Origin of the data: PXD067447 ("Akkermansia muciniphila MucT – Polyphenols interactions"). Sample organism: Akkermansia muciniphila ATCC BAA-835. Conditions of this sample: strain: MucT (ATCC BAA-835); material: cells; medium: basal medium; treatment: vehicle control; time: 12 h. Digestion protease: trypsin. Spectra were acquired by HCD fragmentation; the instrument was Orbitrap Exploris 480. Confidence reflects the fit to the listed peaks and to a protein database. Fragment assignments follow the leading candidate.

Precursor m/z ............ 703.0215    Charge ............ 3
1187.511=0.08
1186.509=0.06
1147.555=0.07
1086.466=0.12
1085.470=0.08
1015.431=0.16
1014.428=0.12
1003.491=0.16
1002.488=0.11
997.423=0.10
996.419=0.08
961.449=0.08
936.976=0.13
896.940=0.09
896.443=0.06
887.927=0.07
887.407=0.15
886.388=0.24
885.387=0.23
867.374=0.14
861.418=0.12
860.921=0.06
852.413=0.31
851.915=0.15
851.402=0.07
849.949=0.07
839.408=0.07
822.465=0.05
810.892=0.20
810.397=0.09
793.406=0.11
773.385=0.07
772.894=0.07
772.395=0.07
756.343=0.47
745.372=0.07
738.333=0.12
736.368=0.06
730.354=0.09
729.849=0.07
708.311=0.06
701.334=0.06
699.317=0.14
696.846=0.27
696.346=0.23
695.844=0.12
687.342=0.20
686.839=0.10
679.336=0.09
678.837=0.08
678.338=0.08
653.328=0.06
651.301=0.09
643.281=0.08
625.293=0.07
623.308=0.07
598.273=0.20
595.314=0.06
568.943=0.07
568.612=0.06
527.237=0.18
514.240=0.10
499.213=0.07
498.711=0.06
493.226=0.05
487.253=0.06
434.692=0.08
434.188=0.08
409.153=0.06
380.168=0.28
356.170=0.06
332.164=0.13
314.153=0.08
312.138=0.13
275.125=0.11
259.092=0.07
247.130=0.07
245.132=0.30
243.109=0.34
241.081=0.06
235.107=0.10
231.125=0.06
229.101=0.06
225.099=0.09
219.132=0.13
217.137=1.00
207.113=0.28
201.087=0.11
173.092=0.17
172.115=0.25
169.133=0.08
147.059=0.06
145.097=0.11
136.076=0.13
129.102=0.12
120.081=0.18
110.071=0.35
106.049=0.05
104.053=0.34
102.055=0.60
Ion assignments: -
Match: no peptide assigned